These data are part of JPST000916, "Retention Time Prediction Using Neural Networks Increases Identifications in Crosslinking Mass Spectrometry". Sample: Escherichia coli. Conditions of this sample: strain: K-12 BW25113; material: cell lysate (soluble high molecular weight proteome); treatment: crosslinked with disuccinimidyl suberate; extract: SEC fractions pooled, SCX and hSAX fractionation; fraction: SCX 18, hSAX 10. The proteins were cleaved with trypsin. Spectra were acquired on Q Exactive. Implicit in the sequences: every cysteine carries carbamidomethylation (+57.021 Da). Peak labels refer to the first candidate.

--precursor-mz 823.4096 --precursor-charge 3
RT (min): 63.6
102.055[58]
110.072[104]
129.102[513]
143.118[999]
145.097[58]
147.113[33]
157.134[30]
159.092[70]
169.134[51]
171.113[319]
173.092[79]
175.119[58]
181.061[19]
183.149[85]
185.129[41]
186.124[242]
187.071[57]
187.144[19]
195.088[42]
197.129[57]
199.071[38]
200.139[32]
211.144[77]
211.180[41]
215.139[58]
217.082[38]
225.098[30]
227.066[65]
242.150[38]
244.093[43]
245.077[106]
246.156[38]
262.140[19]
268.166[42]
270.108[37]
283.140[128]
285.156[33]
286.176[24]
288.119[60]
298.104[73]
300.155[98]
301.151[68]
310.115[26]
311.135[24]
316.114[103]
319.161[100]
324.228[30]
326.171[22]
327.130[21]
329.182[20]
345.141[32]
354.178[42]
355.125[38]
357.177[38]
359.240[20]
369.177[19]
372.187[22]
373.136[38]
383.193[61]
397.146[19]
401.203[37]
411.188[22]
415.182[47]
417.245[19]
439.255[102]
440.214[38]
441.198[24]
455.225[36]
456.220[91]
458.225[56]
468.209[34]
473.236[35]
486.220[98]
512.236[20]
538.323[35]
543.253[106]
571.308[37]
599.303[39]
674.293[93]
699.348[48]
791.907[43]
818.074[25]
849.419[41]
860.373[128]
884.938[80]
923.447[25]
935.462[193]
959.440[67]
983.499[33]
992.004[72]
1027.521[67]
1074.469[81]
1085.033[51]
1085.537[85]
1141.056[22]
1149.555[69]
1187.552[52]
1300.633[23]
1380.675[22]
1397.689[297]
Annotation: imm(E) (102.055), imm(H) (110.072), y1-H2O (129.102), a2 (143.118), internal TA-CO (145.097), y1 (147.113), internal AL-CO (157.134), imm(W) (159.092), b2 (171.113), internal TA (173.092), internal PL-CO (183.149), internal AL (185.129), internal GK (186.124), internal DA (187.071), internal LT-CO (187.144), internal HG (195.088), internal LT-H2O (197.129), internal PL (211.144), internal LT (215.139), internal ED-CO (217.082), internal SH (225.098), internal ED-H2O (227.066), internal ADG (244.093), internal ED (245.077), y2 (262.140), internal ALT-H2O (268.166), internal TAD-H2O (270.108), internal ALT (286.176), internal TAD (288.119), internal EDA-H2O (298.104), b3 (300.155), y3-H2O (301.151), internal HGD (310.115), internal EDA (316.114), y3 (319.161), internal PLL (324.228), internal TADG (345.141), internal ADGK (372.187), internal SHGD (397.146), internal DALT (401.203), b4 (415.182), internal PLLD (439.255), y4 (456.220), a5 (458.225), b5-H2O (468.209), b5 (486.220), internal PLLDV (538.323), y5 (543.253), a6 (571.308), b6 (599.303), y6 (674.293), y12 2+ (699.348), y14 2+ (791.907), y15 2+ (849.419), y7 (860.373), y16 2+ (884.938), y17 2+ (935.462), y8 (959.440), y18-NH3 2+ (983.499), y18 2+ (992.004), y19 2+ (1027.521), y9 (1074.469), y20 2+ (1085.033), y20 2+ iso1 (1085.537), y21 2+ (1149.555), y10 (1187.552), y11 (1300.633), y12 (1397.689)
ID: GIEDALTADGKPLLDVWMSHGDK (confidence 99%)
Modified residues: none
Monoisotopic mass: 2467.2053 Da
Matched intensity: 85%
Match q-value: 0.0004
Taxon: Escherichia coli
Stretches of unproven order: G1-I2, G10-K11